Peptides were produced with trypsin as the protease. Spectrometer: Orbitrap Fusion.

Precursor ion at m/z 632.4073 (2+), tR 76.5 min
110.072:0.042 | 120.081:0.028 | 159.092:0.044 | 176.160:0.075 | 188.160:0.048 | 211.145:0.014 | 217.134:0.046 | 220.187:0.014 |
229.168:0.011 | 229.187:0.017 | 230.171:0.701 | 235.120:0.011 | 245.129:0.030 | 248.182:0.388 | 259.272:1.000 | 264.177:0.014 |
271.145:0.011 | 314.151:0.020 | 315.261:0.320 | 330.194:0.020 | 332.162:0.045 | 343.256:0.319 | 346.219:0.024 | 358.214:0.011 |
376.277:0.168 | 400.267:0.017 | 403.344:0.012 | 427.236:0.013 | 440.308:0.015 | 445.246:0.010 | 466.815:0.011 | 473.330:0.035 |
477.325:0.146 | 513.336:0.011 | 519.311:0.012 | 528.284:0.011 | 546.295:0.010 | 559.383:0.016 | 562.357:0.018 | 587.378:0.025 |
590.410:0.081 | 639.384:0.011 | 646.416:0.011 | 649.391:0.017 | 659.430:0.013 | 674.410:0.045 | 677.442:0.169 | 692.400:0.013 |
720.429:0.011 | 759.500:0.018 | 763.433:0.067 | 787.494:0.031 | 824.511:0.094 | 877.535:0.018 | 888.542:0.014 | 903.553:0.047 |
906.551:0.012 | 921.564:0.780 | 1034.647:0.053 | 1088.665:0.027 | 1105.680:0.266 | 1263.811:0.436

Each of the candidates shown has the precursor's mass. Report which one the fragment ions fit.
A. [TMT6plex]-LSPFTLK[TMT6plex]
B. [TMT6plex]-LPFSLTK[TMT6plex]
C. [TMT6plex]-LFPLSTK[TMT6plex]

[TMT6plex]-LPFSLTK[TMT6plex], option B.

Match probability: 0.99
Ion assignments: imm F (120.081) | whole tag (230.171) | internal PFS-H2O (314.151) | a1 (315.261) | internal PFS (332.162) | b1 (343.256) | y1 (376.277) | b2 (440.308) | internal PFSL (445.246) | y2 (477.325) | internal PFSLT (546.295) | a3 (559.383) | b3 (587.378) | y3 (590.410) | a4 (646.416) | y4-H2O (659.430) | b4 (674.410) | y4 (677.442) | a5 (759.500) | b5 (787.494) | y5 (824.511) | b6 (888.542) | y6-H2O (903.553) | y6 (921.564) | precursor (1263.811)